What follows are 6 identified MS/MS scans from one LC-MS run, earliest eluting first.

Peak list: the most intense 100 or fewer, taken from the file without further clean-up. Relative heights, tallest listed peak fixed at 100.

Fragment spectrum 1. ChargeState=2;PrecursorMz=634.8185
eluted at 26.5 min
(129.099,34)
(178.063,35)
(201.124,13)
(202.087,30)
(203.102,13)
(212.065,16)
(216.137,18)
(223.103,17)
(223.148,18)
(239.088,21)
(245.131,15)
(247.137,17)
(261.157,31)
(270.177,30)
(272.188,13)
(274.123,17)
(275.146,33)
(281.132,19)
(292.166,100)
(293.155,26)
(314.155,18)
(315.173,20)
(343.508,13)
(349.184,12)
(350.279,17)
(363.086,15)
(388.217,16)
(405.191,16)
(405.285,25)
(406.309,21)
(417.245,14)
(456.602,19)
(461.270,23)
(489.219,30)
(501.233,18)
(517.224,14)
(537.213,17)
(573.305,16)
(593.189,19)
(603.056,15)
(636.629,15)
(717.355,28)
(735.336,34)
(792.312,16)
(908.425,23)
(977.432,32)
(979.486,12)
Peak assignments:
m/z 261.16: y2+ +NK
m/z 461.27: y4+ +LS
m/z 735.34: y6+ +NC[Carbamidomethyl]
m/z 292.17: b2+ +YK
m/z 388.22: b3-NH3+
Plausible peptides: {"YKIENC[Carbamidomethyl]LSNK": 0.90}
Molecular formula: C54H89N15O18S; Mass error: -0.5 ppm; Bonds covered: 4 of 9; Protein: Alpha-2-macroglobulin (A2M, A0ABI7YCN6); Residues: 547-556; Protein's organism: Felis catus; Stretches of unproven order: Y1-K2, I3-E4, N5-C6, L7-S8, N9-K10

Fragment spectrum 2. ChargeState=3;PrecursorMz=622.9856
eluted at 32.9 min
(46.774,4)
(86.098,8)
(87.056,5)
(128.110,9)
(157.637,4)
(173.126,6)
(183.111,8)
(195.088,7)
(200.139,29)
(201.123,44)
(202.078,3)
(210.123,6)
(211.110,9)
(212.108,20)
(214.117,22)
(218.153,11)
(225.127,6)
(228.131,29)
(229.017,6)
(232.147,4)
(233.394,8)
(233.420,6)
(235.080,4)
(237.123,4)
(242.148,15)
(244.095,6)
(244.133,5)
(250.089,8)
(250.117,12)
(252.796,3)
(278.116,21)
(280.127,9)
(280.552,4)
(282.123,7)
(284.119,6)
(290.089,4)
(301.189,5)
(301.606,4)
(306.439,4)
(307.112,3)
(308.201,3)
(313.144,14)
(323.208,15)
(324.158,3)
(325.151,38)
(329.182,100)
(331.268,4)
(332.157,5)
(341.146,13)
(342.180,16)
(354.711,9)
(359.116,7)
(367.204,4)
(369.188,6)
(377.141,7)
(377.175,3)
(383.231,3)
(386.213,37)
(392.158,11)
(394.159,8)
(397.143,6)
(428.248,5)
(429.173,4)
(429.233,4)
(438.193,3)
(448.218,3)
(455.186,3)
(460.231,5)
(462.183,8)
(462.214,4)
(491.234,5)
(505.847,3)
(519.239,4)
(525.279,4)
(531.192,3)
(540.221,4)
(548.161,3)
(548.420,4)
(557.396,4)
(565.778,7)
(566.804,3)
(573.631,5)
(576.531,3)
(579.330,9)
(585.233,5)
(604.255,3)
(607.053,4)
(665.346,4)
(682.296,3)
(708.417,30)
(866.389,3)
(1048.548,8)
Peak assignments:
m/z 386.21: y3+ +PNR
m/z 708.42: y6+ +PPK
m/z 354.71: y6++
m/z 1048.55: y9+ +PNE
m/z 201.12: b2+ +SI
m/z 329.18: b3+ +Q
m/z 428.25: b4+ +V
m/z 369.19: y3-NH3+
m/z 183.11: b2-H2O+
m/z 173.13: a2+
m/z 301.19: a3+
m/z 323.21: internal-PPK
m/z 341.15: internal-PNE
m/z 392.16: internal-NYN
m/z 455.19: internal-NPNE
m/z 86.10: imm L/I
m/z 87.06: imm N
Plausible peptides: {"SIQVNYNPNEPPKPNR": 0.90}
Molecular formula: C81H127N25O26; Mass error: -1.8 ppm; Bonds covered: 6 of 15; Protein: Fibrinogen C-terminal domain-containing protein (FGG, A0ABI7YZQ5); Residues: 89-104; Protein's organism: Felis catus; Stretches of unproven order: S1-I2, N5-N7, P8-E10, P11-K13, P14-R16

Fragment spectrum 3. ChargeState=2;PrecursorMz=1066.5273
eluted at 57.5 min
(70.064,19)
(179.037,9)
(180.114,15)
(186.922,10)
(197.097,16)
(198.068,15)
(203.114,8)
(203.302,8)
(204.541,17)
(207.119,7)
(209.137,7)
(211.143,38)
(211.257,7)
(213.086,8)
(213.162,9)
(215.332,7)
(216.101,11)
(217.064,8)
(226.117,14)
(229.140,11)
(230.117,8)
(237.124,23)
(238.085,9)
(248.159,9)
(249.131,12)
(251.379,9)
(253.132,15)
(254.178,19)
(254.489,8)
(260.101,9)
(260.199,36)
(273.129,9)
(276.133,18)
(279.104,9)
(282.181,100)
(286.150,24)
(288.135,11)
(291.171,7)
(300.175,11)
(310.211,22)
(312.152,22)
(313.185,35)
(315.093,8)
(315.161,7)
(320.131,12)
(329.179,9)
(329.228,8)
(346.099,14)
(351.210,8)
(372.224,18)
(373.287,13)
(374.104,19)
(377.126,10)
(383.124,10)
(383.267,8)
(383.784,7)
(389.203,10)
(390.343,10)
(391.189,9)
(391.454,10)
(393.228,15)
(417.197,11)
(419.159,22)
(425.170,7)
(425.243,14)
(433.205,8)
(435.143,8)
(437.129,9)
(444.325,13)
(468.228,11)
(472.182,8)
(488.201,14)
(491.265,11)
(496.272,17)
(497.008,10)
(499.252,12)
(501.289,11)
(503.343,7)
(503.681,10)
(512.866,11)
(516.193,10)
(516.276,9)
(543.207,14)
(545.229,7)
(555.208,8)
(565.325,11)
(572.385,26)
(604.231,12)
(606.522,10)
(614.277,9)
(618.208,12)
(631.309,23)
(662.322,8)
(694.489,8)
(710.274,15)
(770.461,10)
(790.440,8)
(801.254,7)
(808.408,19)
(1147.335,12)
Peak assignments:
m/z 260.20: y2+ +LK
m/z 373.29: y3+ +L
m/z 444.33: y4+ +A
m/z 572.39: y6+ +AG
m/z 282.18: b3+ +API
m/z 808.41: b8-NH3+
m/z 70.06: imm P
Plausible peptides: {"APIVDNTNYGADEEAAGALLK": 0.90}
Molecular formula: C92H146N24O34; Mass error: -1.5 ppm; Bonds covered: 5 of 20; Protein: Spectrin alpha, erythrocytic 1 (SPTA1, A0ABI7X200); Residues: 938-958; Protein's organism: Felis catus; Stretches of unproven order: A1-I3, V4-A15, A16-G17, L20-K21

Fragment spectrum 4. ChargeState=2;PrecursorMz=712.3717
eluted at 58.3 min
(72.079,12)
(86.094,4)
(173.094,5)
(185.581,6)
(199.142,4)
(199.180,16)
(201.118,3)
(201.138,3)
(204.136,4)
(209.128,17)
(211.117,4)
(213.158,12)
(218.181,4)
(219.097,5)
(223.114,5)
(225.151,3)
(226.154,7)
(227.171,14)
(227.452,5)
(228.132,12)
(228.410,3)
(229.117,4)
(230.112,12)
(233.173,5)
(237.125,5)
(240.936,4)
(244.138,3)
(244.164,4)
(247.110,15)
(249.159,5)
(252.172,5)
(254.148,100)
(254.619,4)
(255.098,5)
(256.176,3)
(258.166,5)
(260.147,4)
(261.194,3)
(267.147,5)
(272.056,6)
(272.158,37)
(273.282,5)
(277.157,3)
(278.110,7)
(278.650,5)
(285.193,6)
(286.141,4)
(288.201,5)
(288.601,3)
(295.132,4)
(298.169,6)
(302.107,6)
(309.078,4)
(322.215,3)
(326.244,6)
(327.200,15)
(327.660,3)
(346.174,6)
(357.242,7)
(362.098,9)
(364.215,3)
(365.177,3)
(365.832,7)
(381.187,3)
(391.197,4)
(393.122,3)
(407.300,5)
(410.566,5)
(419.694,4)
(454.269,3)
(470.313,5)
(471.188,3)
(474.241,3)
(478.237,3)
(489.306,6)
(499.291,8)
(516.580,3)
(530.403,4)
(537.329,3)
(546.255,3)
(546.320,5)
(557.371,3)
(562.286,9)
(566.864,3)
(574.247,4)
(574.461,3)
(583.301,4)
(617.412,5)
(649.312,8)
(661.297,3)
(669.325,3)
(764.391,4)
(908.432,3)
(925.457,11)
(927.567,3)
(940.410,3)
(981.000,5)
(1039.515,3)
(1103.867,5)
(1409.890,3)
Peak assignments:
m/z 288.20: y2+ +IR
m/z 562.29: y4+ +NC[Carbamidomethyl]
m/z 649.31: y5+ +S
m/z 925.46: y7+ +YL
m/z 1039.52: y8+ +N
m/z 173.09: b2+ +AT
m/z 272.16: b3+ +V
m/z 499.29: b5+ +LN
m/z 908.43: y7-NH3+
m/z 254.15: b3-H2O+
m/z 244.16: a3+
m/z 72.08: imm V
m/z 86.09: imm L/I
Plausible peptides: {"ATVLNYLSNC[Carbamidomethyl]IR": 0.99}
Molecular formula: C61H102N18O19S; Mass error: -0.1 ppm; Bonds covered: 7 of 11; Protein: Alpha-2-macroglobulin (A2M, A0ABI7YCN6); Residues: 804-815; Protein's organism: Felis catus; Stretches of unproven order: A1-T2, Y6-L7, N9-C10, I11-R12

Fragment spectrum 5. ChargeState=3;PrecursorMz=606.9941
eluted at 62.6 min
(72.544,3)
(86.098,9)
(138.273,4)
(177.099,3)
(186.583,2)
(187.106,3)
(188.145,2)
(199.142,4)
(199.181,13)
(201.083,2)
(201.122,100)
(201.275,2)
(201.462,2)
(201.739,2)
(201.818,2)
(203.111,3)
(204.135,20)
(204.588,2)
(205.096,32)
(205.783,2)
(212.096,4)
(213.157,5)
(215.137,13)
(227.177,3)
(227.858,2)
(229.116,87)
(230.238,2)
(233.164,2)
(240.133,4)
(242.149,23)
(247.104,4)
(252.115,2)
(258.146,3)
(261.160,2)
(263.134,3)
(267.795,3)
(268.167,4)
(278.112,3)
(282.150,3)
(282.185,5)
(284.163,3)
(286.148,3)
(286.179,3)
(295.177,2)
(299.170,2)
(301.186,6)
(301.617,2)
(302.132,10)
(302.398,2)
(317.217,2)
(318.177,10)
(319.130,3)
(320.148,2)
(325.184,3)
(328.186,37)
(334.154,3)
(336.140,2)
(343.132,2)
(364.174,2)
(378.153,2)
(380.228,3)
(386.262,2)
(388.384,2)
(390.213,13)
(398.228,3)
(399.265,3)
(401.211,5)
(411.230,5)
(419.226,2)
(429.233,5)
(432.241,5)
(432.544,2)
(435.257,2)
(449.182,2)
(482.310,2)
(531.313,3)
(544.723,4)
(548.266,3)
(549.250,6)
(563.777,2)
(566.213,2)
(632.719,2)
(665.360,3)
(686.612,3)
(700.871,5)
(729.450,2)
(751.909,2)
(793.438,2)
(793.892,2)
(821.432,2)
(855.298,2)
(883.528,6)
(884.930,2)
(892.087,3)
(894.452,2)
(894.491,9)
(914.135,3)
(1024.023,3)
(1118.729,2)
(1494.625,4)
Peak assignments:
m/z 204.14: y2+ +GK
m/z 390.21: y3+ +W
m/z 665.36: y12++
m/z 700.87: y13++ +A
m/z 205.10: b2+ +GF
m/z 318.18: b3+ +L
m/z 419.23: b4+ +T
m/z 187.11: y2-NH3+
m/z 401.21: b4-H2O+
m/z 177.10: a2+
m/z 86.10: imm L/I
Plausible peptides: {"GFLTAEEKGLVNGLWGK": 0.90}
Molecular formula: C84H131N21O24; Mass error: -3.9 ppm; Bonds covered: 6 of 16; Protein: Hemoglobin subunit beta-A/B (HBB, P07412); Residues: 1-17; Protein's organism: Felis catus; Stretches of unproven order: G1-F2, E6-L14, G16-K17

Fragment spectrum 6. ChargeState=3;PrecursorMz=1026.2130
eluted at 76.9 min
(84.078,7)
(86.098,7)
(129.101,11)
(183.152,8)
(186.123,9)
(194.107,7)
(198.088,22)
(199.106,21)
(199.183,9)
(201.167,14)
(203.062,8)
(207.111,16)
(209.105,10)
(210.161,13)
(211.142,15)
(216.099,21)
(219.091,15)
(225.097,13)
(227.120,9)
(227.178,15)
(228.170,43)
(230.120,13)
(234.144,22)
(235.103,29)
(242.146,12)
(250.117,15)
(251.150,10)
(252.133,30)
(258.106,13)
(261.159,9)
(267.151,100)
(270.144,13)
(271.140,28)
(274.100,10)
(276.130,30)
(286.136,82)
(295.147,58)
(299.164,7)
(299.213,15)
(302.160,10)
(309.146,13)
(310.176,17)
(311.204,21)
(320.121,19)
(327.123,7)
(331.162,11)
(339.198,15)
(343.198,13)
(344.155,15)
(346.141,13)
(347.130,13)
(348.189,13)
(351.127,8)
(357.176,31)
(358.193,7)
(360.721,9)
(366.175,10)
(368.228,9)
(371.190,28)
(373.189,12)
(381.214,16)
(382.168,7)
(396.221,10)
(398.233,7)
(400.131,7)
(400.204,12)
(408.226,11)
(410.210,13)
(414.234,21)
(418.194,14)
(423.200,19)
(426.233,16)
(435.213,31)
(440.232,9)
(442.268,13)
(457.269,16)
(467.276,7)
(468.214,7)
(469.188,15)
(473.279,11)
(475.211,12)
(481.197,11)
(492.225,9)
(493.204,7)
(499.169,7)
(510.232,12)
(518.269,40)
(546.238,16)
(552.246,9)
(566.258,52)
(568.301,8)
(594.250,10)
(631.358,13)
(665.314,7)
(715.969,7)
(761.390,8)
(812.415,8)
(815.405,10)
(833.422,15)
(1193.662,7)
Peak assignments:
m/z 310.18: y2+ +YK
m/z 381.21: y3+ +A
m/z 518.27: y4+ +H
m/z 631.36: y5+ +L
m/z 833.42: y7+ +SD
m/z 228.17: b2+ +KV
m/z 299.21: b3+ +A
m/z 414.23: b4+ +D
m/z 761.39: b15++
m/z 129.10: y1-H2O+
m/z 815.41: y7-H2O+
m/z 210.16: b2-H2O+
m/z 211.14: b2-NH3+
m/z 396.22: b4-H2O+
m/z 199.11: b4-NH3++
m/z 86.10: imm L/I
Plausible peptides: {"KVADALTTAVAHLDDLPGALSALSDLHAYK": 0.90}
Molecular formula: C137H222N36O44; Mass error: -2.2 ppm; Bonds covered: 9 of 29; Stretches of unproven order: K1-V2, A5-D15, L16-L23, S24-D25, Y29-K30

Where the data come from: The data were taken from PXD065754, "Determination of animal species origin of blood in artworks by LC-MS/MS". The sample: extract: tryptic peptide digest. Digest: trypsin. The measurements were made on timsTOF HT.